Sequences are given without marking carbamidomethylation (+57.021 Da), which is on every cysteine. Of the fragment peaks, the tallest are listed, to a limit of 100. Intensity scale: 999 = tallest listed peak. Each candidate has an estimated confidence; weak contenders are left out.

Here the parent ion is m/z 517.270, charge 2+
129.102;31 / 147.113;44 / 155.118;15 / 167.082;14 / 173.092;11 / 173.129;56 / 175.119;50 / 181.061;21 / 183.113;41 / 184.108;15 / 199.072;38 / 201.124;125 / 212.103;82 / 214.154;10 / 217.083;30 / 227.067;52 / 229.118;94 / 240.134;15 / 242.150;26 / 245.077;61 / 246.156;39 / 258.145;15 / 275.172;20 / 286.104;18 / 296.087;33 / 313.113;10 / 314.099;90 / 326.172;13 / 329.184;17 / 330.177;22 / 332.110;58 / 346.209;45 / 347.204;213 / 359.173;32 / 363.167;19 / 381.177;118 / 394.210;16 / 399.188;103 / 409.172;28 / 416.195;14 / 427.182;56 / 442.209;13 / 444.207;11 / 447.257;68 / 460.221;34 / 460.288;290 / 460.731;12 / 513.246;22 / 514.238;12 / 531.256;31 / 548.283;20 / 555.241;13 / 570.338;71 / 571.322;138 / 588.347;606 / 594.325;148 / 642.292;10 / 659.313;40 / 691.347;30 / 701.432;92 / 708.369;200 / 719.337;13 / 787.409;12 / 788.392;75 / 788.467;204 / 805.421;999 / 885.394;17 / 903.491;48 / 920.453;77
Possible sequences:
* IDPNFTAQK | 0.99
Mods: none; Molecular formula: C46H72N12O15; Intensity explained: 43%; Bond coverage: 8 of 8; Protein's organism: Trichoplusia ni; Observed mass: 1032.525 Da
Annotated peaks: 805.421 -> y7, 708.369 -> y6, 594.325 -> y5, 201.124 -> a2, 229.118 -> b2, 920.453 -> y8, 788.392 -> y7-NH3, 447.257 -> y4, 346.209 -> y3, 147.113 -> y1, 659.313 -> int(PNFTAQ), 460.221 -> int(PNFT), 359.173 -> int(PNF), 129.102 -> y1-H2O, 531.256 -> int(PNFTA), 691.347 -> y6-NH3, 275.172 -> y2, 363.167 -> int(NFT), 329.184 -> y3-NH3, 394.210 -> y7-H2O^2+, 258.145 -> y2-NH3, 326.172 -> b3, 787.409 -> y7-H2O, 460.731 -> y8^2+

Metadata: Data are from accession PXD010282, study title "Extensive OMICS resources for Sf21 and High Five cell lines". The study covers Spodoptera frugiperda and Trichoplusia ni. Sample conditions: strain: High Five; material: cells; extract: tryptic peptides, high pH reversed-phase prefractionated; method: MaxQuant Andromeda peak list, HCD FTMS. Protease for the digest: trypsin. The software merged each recognised isotope cluster into one peak at charge 1.